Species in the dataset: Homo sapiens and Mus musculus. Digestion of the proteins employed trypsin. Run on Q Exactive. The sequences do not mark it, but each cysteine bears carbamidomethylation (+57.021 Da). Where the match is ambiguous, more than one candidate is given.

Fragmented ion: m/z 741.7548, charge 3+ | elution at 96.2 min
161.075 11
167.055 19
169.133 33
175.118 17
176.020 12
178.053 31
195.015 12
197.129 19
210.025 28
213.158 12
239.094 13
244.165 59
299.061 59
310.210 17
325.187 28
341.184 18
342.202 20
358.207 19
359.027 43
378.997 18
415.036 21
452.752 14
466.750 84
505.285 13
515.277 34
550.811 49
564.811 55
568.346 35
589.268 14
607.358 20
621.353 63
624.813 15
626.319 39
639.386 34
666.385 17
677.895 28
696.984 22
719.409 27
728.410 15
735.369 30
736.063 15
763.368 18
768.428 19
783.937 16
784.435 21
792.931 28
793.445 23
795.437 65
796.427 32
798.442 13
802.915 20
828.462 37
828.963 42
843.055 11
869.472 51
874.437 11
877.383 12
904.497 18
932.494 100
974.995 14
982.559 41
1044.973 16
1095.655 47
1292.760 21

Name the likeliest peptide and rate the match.
LRVAPEEHPVLLTEAPLNPK (99%)

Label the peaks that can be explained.
169.133 [internal-PV-CO] | 197.129 [internal-PV] | 213.158 [internal-VL] | 244.165 [y(2)] | 310.210 [internal-PVL] | 325.187 [b(6)-NH3²⁺] | 341.184 [y(3)-NH3] | 358.207 [y(3)] | 466.750 [b(8)²⁺] | 515.277 [b(9)²⁺] | 564.811 [b(10)²⁺] | 568.346 [y(5)] | 621.353 [b(11)²⁺] | 639.386 [y(6)] | 677.895 [b(12)²⁺] | 719.409 [b(13)-H2O²⁺] | 768.428 [y(7)] | 783.937 [b(14)-H2O²⁺] | 784.435 [b(14)-NH3²⁺] | 795.437 [b(7)] | 828.462 [b(15)²⁺] | 828.963 [b(15)²⁺ isotope] | 869.472 [y(8)] | 904.497 [a(8)] | 932.494 [b(8)] | 982.559 [y(9)]

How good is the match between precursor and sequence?
m/z (calc) = 741.7547; error = +0.1 ppm.